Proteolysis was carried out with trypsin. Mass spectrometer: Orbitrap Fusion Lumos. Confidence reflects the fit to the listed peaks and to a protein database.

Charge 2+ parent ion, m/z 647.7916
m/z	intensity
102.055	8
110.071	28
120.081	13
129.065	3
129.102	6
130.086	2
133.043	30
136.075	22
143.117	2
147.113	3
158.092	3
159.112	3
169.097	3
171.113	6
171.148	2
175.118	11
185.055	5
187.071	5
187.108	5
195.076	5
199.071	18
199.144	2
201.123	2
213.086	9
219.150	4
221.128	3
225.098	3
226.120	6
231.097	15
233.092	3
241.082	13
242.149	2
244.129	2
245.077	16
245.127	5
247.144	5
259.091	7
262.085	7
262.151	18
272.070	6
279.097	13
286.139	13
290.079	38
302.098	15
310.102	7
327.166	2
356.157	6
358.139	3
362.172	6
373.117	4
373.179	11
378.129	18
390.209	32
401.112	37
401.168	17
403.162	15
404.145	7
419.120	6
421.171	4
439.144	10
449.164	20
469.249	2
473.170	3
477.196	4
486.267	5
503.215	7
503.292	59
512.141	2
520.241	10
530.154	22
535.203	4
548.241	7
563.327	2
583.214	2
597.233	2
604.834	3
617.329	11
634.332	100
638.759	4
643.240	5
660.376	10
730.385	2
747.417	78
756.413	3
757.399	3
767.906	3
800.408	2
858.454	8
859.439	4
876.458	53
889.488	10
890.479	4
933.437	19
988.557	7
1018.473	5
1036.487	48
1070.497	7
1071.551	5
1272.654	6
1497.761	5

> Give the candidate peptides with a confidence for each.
{"EEC(cam)ELMLQSR": "confident, 99%"}

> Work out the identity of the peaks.
102.055  a1
133.043  Imm-C(cam)
158.092  y1-NH3
175.118  y1
231.097  a2
241.082  b2-H2O
242.149  internal-LQ
245.127  y2-NH3
259.091  b2
262.085  internal-EC(cam)-CO
262.151  y2
272.070  internal-EC(cam)-H2O
290.079  internal-EC(cam)
373.179  y3-NH3
390.209  y3
401.112  b3-H2O
403.162  internal-C(cam)EL
419.120  b3
486.267  y4-NH3
503.292  y4
530.154  b4-H2O
634.332  y5
643.240  b5-H2O
730.385  y6-NH3
747.417  y6
858.454  y7-H2O
859.439  y7-NH3
876.458  y7
1018.473  y8-H2O
1036.487  y8